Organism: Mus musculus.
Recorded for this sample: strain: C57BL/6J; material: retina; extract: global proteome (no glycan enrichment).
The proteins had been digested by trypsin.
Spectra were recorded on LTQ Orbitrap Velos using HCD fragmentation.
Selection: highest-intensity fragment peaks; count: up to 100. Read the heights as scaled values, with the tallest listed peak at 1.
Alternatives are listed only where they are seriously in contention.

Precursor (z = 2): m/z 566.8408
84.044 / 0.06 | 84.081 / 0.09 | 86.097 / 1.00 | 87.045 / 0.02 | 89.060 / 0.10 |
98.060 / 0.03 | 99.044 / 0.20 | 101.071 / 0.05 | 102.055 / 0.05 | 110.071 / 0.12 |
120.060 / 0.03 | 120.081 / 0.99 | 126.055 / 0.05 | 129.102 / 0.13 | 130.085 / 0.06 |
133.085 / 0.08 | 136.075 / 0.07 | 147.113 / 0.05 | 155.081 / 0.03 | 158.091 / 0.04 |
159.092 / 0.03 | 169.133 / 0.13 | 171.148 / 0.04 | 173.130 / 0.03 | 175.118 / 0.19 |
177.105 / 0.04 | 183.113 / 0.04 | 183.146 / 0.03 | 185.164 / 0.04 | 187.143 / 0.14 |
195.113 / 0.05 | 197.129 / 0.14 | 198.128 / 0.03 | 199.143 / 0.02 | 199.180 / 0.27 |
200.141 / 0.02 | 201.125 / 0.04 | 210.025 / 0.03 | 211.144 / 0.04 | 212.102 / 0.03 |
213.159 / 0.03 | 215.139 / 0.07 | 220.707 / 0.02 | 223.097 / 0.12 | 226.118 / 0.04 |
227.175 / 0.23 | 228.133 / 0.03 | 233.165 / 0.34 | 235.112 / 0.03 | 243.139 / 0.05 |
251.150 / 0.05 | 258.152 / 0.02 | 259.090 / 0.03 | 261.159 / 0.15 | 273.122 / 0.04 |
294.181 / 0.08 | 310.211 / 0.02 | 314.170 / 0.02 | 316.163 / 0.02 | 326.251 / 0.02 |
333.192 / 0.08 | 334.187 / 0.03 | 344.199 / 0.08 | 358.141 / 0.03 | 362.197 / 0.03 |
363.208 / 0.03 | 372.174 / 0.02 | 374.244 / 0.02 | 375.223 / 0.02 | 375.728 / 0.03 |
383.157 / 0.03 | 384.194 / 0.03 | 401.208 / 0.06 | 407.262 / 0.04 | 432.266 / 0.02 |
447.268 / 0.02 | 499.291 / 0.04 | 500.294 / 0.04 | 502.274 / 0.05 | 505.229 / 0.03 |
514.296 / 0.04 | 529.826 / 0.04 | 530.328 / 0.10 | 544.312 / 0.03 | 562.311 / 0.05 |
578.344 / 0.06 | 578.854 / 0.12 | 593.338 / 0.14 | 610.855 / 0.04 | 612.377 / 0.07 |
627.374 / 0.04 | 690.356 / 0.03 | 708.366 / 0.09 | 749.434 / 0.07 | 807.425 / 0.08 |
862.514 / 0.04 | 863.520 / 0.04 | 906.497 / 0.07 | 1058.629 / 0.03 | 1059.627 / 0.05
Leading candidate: ILVVDFLTGR (99%)
Modifications: none
Precursor mass error: +1.6 ppm
Matched intensity: 52%
Source protein: DNA repair endonuclease XPF (Ercc4, Q9QZD4)
Taxon: Mus musculus
Measured neutral mass: 1131.667 Da
What each peak is: y1 175.12; y5 593.34; y6 708.37; y7 807.43; y8 906.50; b2 227.18; y1-NH3 158.09; y3-NH3 316.16; y6-H2O 690.36; a2 199.18; internal VV-CO 171.15; internal LV-CO 185.16; internal LT-CO 187.14; internal LT-H2O 197.13; internal VV 199.14; internal LV 213.16; internal LT 215.14; internal FL-CO 233.17; internal FL 261.16; internal VVD 314.17; immonium L/I 86.10; immonium F 120.08